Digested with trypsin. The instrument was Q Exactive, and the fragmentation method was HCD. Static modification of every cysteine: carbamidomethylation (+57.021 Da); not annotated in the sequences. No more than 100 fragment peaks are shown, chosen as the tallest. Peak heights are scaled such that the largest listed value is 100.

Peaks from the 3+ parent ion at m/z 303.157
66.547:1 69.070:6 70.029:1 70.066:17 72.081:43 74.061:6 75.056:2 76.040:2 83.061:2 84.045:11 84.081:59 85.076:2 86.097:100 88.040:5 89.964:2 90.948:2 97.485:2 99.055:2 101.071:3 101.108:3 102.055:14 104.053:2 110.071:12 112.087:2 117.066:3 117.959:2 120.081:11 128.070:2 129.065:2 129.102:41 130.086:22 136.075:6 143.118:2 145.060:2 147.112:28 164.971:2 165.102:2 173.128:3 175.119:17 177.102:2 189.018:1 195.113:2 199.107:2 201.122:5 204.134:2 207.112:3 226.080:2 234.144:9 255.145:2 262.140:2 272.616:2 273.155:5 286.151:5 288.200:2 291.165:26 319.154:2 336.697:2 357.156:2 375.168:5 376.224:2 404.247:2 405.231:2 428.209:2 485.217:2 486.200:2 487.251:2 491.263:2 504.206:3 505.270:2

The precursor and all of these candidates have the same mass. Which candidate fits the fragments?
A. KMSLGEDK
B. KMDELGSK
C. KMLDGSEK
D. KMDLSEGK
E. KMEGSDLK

Chosen: B (KMDELGSK). The b and y ion matches total 3 for A, 7 for B, 2 for C, 4 for D and 2 for E.

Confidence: 0.99
Labelled peaks: 74.061: y1^2, 84.045: immonium E-H2O, 84.081: immonium K-NH3, 86.097: immonium L/I, 88.040: immonium D, 101.108: a1, 102.055: immonium E, 104.053: immonium M, 129.102: y1-H2O, 130.086: y1-NH3, 147.112: y1, 234.144: y2, 273.155: y3-H2O, 291.165: y3, 357.156: b3-H2O, 375.168: b3, 404.247: y4, 486.200: b4-H2O, 504.206: b4